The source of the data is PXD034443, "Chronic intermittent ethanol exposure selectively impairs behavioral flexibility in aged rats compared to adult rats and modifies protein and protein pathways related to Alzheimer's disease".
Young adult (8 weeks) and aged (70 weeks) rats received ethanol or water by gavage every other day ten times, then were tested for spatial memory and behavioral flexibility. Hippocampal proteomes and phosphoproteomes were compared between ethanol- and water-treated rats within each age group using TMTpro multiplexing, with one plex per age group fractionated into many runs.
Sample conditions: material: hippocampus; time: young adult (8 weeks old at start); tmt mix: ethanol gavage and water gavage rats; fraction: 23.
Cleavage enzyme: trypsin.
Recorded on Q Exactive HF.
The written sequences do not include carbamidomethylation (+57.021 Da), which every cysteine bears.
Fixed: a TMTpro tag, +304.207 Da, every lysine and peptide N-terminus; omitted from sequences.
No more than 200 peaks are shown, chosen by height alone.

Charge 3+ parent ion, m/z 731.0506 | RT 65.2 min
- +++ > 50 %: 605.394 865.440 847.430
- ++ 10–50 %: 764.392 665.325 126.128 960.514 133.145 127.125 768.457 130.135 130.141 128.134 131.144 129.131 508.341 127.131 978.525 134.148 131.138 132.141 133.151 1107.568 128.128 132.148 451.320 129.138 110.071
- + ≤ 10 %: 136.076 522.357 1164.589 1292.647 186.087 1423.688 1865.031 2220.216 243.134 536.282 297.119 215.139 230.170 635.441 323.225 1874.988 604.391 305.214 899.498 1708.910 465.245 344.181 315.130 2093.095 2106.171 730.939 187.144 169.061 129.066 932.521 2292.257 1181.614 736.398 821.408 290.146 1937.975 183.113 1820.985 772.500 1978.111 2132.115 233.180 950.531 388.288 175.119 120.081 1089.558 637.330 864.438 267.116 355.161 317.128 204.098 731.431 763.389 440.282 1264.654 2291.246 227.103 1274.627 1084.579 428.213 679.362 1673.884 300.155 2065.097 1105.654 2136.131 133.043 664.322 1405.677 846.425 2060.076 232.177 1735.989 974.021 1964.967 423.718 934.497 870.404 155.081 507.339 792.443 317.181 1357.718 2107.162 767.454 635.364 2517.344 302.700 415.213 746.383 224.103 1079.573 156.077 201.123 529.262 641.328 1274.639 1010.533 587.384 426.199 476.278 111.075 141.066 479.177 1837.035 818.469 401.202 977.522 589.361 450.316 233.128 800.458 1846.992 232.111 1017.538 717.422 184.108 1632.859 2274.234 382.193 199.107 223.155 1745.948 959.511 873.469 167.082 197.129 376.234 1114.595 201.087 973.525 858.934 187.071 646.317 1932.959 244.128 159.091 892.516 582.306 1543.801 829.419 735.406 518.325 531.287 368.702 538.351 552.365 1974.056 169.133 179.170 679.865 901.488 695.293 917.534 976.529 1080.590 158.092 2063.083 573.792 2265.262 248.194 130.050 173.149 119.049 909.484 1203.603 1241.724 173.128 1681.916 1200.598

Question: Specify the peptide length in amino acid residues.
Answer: It contains 14 residues.

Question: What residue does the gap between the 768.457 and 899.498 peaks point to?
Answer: Delta = 131.041; match: methionine (M) (residue mass 131.040).

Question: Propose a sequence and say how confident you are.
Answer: CAEVTLEGQMYPGK
Chance of being right: 99%
Next best: none close

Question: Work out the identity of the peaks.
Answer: 126.128 = reporter ion; 127.125 = reporter ion; 127.131 = reporter ion; 128.128 = reporter ion; 128.134 = reporter ion; 129.131 = reporter ion; 129.138 = reporter ion; 130.135 = reporter ion; 130.141 = reporter ion; 131.138 = reporter ion; 131.144 = reporter ion; 132.141 = reporter ion; 132.148 = reporter ion; 133.043 = imm(C(cam)); 133.145 = reporter ion; 133.151 = reporter ion; 134.148 = reporter ion; 136.076 = imm(Y); 155.081 = int PG; 158.092 = int GQ-CO; 169.061 = int EG-H2O; 173.128 = int VT-CO; 183.113 = int VT-H2O; 186.087 = int GQ; 187.071 = int EG; 187.144 = int TL-CO; 197.129 = int TL-H2O; 201.087 = int AE; 201.123 = int VT; 215.139 = int TL; 243.134 = int LE; 297.119 = int EGQ-H2O; 300.155 = int AEV; 305.214 = cleaved tag; 315.130 = int EGQ; 317.128 = int GQM; 344.181 = int TLE; 401.202 = int AEVT; 428.213 = int LEGQ; 451.320 = y1; 465.245 = b1; 508.341 = y2; 536.282 = b2; 587.384 = y3-H2O; 605.394 = y3; 637.330 = a3; 665.325 = b3; 736.398 = a4; 746.383 = b4-H2O; 764.392 = b4; 768.457 = y4; 847.430 = b5-H2O; 865.440 = b5; 899.498 = y5; 950.531 = a6; 960.514 = b6-H2O; 978.525 = b6; 1010.533 = y6-NH3; 1079.573 = a7; 1084.579 = y7; 1089.558 = b7-H2O; 1107.568 = b7; 1164.589 = b8; 1264.654 = a9; 1274.627 = b9-H2O; 1292.647 = b9; 1405.677 = b10-H2O; 1423.688 = b10

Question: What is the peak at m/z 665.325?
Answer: The identity of the m/z 665.325 peak is b3: the first 3 residues (CAE), charge 1+.